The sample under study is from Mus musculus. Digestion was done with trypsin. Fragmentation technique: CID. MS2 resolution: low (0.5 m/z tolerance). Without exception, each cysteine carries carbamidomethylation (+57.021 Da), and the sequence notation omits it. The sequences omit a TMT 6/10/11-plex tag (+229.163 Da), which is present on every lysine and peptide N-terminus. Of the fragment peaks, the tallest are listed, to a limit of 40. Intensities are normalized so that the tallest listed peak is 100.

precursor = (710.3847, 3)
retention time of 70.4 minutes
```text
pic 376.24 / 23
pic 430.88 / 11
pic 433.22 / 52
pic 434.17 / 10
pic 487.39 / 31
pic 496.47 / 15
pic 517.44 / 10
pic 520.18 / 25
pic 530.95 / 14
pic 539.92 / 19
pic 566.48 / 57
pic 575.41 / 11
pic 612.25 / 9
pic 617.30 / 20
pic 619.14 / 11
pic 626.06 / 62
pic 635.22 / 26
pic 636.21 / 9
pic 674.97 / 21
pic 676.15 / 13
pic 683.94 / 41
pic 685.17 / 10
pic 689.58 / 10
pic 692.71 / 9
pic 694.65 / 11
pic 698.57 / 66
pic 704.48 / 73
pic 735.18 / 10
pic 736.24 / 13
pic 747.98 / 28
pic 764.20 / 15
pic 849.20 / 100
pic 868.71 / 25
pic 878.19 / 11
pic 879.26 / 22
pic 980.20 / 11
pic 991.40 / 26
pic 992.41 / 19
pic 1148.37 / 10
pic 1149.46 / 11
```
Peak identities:
376.24: y1 +K
433.22: y2 +G
520.18: y3 +S
635.22: y4 +D
764.20: y5 +E
879.26: y6 +D
980.20: y7 +T
991.40: b7
539.92: b8++ +S
1149.46: b9 +A
575.41: b9++
747.98: b12++ +TDE
849.20: b14++ +DS
566.48: b9-H2O++
626.06: b10++ or y10++
704.48: prec-H2O+++
434.17: y2 isotope
636.21: y4 isotope
992.41: b7 isotope
Top hit: GLYLTTISATDEDSGK, probability 0.99
Mods: only the fixed ones
Formula: C87[13C]8H155N19[15N]2O33
Theoretical neutral mass: 2128.1305 Da
Explained intensity: 62%
Cleavages seen: 9 of 15
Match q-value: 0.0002
Taxon: Mus musculus
Neutral mass: 2128.132 Da